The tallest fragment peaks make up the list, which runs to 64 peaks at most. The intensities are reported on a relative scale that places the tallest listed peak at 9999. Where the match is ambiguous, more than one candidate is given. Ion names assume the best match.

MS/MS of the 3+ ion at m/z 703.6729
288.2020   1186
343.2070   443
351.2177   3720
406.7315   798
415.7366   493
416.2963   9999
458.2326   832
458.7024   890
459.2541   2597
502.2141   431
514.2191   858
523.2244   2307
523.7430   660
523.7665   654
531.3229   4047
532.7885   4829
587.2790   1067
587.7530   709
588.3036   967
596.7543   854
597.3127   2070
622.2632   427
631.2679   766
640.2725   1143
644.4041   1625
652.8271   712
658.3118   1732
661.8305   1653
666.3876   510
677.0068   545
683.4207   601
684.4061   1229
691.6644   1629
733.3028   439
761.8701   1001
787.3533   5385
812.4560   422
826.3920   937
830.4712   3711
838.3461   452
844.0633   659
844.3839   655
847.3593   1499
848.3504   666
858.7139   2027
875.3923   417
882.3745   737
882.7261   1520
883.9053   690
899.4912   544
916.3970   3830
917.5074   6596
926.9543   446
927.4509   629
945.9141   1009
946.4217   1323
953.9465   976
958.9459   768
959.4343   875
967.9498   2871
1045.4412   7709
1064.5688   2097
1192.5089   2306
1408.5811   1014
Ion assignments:
- 288.2020: y2
- 343.2070: b3
- 351.2177: y6++
- 406.7315: y7-H2O++
- 415.7366: y7++
- 416.2963: y3
- 458.2326: b4
- 458.7024: b8++
- 459.2541: y8++
- 514.2191: b9-H2O++
- 523.2244: b9++
- 531.3229: y4
- 532.7885: y9++
- 587.2790: b5
- 587.7530: b10-H2O++
- 588.3036: y10-H2O++
- 596.7543: b10++
- 597.3127: y10++
- 631.2679: b11-H2O++
- 640.2725: b11++
- 644.4041: y5
- 652.8271: y11-H2O++
- 658.3118: b6
- 661.8305: y11++
- 683.4207: y6-H2O
- 684.4061: y6-NH3
- 733.3028: b13++
- 761.8701: y13++
- 787.3533: b7
- 812.4560: y7-H2O
- 826.3920: y14++
- 830.4712: y7
- 847.3593: b15++
- 875.3923: y15-NH3++
- 883.9053: y15++
- 899.4912: y8-H2O
- 916.3970: b8
- 917.5074: y8
- 958.9459: b17-H2O++
- 959.4343: b17-NH3++
- 967.9498: b17++
- 1045.4412: b9
- 1064.5688: y9
- 1192.5089: b10
- 1408.5811: b12
Candidate: SVRDEAEEEFSEGLDKIR - high
Calculated monoisotopic mass: 2108.0022 Da
Precursor mass error: -2.5 ppm
Cleavages seen: 15 of 17
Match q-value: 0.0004
Residues whose order the peaks leave open: S1-R3

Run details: The peptides come from proteins digested with trypsin. Mass spectrometer: LTQ Orbitrap Velos. Fragmentation method: CID.